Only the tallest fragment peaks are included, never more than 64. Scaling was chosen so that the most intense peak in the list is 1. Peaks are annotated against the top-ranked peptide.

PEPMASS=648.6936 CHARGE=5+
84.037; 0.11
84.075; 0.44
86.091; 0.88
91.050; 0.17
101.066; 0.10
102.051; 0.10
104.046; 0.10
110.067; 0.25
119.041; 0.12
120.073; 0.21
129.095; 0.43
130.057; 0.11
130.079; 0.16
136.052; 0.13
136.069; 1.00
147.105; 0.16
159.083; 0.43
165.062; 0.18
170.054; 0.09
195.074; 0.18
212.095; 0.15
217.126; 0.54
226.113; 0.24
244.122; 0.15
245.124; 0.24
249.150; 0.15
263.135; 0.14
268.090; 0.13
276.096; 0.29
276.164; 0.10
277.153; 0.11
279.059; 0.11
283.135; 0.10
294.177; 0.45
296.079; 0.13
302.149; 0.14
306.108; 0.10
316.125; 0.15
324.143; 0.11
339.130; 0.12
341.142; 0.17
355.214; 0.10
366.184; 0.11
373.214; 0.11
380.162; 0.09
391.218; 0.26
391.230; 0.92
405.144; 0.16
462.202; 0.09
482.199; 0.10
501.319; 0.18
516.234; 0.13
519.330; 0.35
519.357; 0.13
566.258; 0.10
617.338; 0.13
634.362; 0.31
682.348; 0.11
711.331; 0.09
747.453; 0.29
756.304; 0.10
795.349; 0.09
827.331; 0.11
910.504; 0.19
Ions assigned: y2 = 294.177, y3 = 391.230, y4 = 519.330, y5 = 634.362, y6 = 747.453, y7 = 910.504, b2 = 276.096, b3 = 405.144, y2-NH3 = 277.153, y4-H2O = 501.319, y5-NH3 = 617.338
Proposed peptides:
- M(+15.99)QEASNGKDT(+79.97)MTGHWEIM(+15.99)GLYIDKPFK 0.55
- M(+15.99)QEAS(+79.97)NGKDTM(+15.99)TGHWEIMGLYIDKPFK 0.15
- M(+15.99)QEASNGKDT(+79.97)M(+15.99)TGHWEIMGLYIDKPFK 0.10
- M(+15.99)QEASNGKDTM(+15.99)T(+79.97)GHWEIMGLYIDKPFK 0.05
Protein: Phosphopentomutase (drm, P46353) | Location: 78-104 | Measured neutral mass: 3238.432 Da

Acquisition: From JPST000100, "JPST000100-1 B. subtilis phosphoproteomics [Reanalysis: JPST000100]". The analysed material came from Bacillus subtilis. Recorded for this sample: extract: phosphopeptide enrichment. Digest: trypsin. Spectra from TripleTOF 5600.